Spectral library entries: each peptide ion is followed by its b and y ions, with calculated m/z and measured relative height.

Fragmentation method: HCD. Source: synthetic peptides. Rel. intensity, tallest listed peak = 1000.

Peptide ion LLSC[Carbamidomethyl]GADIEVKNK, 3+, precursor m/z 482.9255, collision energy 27
147.113   10 = y1
227.175   140 = b2
244.663   10 = y4²⁺
261.156   50 = y2
314.207   10 = b3
365.727   40 = y6²⁺
389.251   50 = y3
487.269   80 = y9²⁺
488.319   60 = y4
567.285   170 = y10²⁺
602.297   30 = b6
610.801   1000 = y11²⁺
617.362   70 = y5
667.343   210 = y12²⁺
717.324   20 = b7
730.446   40 = y6
845.473   60 = y7
916.510   30 = y8
973.531   160 = y9

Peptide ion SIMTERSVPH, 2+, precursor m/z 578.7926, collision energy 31
156.077   320 = y1
201.123   190 = b2
253.130   1000 = y2
332.164   30 = b3
352.198   30 = y3
403.197   20 = b7²⁺
413.214   30 = y7²⁺
433.212   20 = b4
439.230   20 = y4
478.735   220 = y8²⁺
501.258   30 = b9²⁺
535.277   40 = y9²⁺
595.331   40 = y5
718.355   20 = b6
724.374   50 = y6
805.387   90 = b7
825.421   200 = y7
904.456   680 = b8
956.462   370 = y8
1001.508   30 = b9

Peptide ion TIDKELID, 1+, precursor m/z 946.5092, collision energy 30
215.139   180 = b2
247.129   30 = y2
330.166   230 = b3
458.261   320 = b4
587.304   1000 = b5
617.350   130 = y5
700.388   960 = b6
732.377   110 = y6
813.472   480 = b7

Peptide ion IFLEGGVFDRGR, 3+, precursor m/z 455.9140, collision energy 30
175.119   30 = y1
194.624   40 = y3²⁺
232.140   20 = y2
261.160   150 = b2
388.242   70 = y3
403.717   30 = y7²⁺
432.228   290 = y8²⁺
496.749   310 = y9²⁺
553.291   1000 = y10²⁺
626.825   560 = y11²⁺

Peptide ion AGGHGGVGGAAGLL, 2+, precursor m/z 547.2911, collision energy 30
132.102   100 = y1
245.186   120 = y2
302.207   30 = y3
323.146   20 = b4
361.172   100 = b10²⁺
373.245   20 = y4
380.168   20 = b5
396.691   160 = b11²⁺
425.202   220 = b12²⁺
437.189   10 = b6
481.744   30 = b13²⁺
536.258   70 = b7
593.279   30 = b8
650.300   50 = b9
721.338   200 = b10
792.375   160 = b11
849.396   1000 = b12
962.480   120 = b13

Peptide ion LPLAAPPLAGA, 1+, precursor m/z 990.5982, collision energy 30
211.144   30 = b2
324.228   20 = b3
395.265   40 = b4
428.250   60 = y5
466.302   70 = b5
525.303   1000 = y6
563.355   40 = b6
596.340   40 = y7
773.492   30 = b8
844.529   50 = b9

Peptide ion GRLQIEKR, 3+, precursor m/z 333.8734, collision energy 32
175.119   184 = y1
214.130   1000 = b2
303.214   265 = y2
327.214   337 = b3
432.257   184 = y3
455.272   184 = b4
545.341   275 = y4
673.399   82 = y5

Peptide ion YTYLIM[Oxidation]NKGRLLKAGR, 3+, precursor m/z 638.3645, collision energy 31
175.119   190 = y1
265.118   510 = b2
303.178   30 = y3
407.275   20 = y7²⁺
428.182   130 = b3
431.272   60 = y4
435.785   150 = y8²⁺
499.833   70 = y9²⁺
541.266   80 = b4
544.357   40 = y5
556.854   200 = y10²⁺
628.826   40 = b10²⁺
630.372   540 = y11²⁺
685.368   10 = b11²⁺
686.914   910 = y12²⁺
743.456   690 = y13²⁺
824.988   1000 = y14²⁺
875.511   350 = y15²⁺

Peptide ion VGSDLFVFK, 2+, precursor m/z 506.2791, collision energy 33
147.113   928 = y1
157.097   290 = b2
244.129   29 = b3
294.181   362 = y2
359.156   58 = b4
393.250   246 = y3
472.240   29 = b5
540.318   174 = y4
619.309   101 = b6
653.402   203 = y5
718.377   58 = b7
768.429   145 = y6
855.461   362 = y7
912.483   1000 = y8

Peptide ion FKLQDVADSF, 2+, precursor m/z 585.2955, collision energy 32
166.086   1000 = y1
253.118   560 = y2
276.171   160 = b2
368.145   20 = y3
389.255   70 = b3
517.313   80 = b4
632.340   100 = b5
731.409   150 = b6
802.446   120 = b7
917.473   240 = b8
1004.505   130 = b9

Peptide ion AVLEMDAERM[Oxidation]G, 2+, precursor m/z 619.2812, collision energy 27
171.113   500 = b2
223.075   60 = y2
284.197   270 = b3
379.176   90 = y3
413.239   180 = b4
508.218   130 = y4
534.228   250 = y9²⁺
544.280   70 = b5
579.255   230 = y5
694.282   500 = y6
825.323   1000 = y7
954.366   800 = y8
1015.488   60 = b9
1067.450   610 = y9

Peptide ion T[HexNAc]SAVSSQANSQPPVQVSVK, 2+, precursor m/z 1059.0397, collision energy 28
147.113   30 = y1
246.181   20 = y2
333.213   170 = y3
432.282   80 = y4
560.340   100 = y5
756.461   60 = y7
778.407   10 = y15²⁺
853.514   1000 = y8
981.573   40 = y9
1068.605   90 = y10
1182.648   100 = y11
1253.685   100 = y12
1381.743   20 = y13
1468.775   30 = y14
1555.807   50 = y15

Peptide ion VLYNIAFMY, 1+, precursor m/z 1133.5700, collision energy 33
182.081   36 = y1
213.160   1000 = b2
313.122   179 = y2
376.223   536 = b3
460.190   36 = y3
490.266   1000 = b4
603.350   554 = b5
674.387   232 = b6
821.456   125 = b7
952.496   18 = b8

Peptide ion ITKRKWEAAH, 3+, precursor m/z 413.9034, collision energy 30
156.077   660 = y1
215.139   40 = b2
227.114   110 = y2
298.151   70 = y3
314.219   20 = b5²⁺
407.258   20 = b6²⁺
427.194   40 = y4
449.238   40 = y7²⁺
471.780   20 = b7²⁺
507.298   20 = b8²⁺
513.286   350 = y8²⁺
542.817   90 = b9²⁺
563.809   1000 = y9²⁺
613.273   20 = y5
627.430   20 = b5
741.368   20 = y6